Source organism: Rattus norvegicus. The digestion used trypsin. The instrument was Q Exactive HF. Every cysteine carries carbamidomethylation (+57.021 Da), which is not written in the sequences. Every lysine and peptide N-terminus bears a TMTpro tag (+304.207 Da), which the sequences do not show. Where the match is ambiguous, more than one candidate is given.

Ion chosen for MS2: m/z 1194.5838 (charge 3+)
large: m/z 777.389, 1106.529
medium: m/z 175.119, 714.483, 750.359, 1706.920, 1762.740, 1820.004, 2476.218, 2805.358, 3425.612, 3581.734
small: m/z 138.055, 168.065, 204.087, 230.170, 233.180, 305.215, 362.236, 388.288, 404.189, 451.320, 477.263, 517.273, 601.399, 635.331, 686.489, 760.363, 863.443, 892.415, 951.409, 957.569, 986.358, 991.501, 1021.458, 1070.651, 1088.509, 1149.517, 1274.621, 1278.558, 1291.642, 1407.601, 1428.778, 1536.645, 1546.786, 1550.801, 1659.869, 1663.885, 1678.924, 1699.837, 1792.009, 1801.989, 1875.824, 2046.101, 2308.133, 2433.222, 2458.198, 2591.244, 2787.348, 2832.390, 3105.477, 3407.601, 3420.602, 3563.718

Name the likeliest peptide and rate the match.
  GDGTDLQDPAKIPEEEEQEDPYLNDR (confidence 99%)

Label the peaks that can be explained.
175.12: y1 +R, 404.19: y3 +ND, 517.27: y4 +L, 777.39: y6 +PY, 892.42: y7 +D, 1021.46: y8 +E, 1149.52: y9 +Q, 1278.56: y10 +E, 1407.60: y11 +E, 1536.65: y12 +E, 1762.74: y14 +PE, 1875.82: y15 +I, 2308.13: y16 +K, 2476.22: y18 +PA, 2591.24: y19 +D, 2832.39: y21 +LQ, 3105.48: y24 +GTD, 362.24: b1 +G, 477.26: b2 +D, 635.33: b4 +GT, 750.36: b5 +D, 863.44: b6 +L, 991.50: b7 +Q, 1106.53: b8 +D, 1274.62: b10 +PA, 1706.92: b11 +K, 1820.00: b12 +I, 2046.10: b14 +PE, 2433.22: b17 +EEE, 2805.36: b20 +QED, 3407.60: b25, 760.36: y6-NH3, 2458.20: y18-H2O, 1088.51: b8-H2O, 1801.99: b12-H2O, 2787.35: b20-H2O, 1678.92: a11, 1792.01: a12, 3581.73: p, 601.40: PAK internal, 714.48: PAKI internal, 305.22: intact tag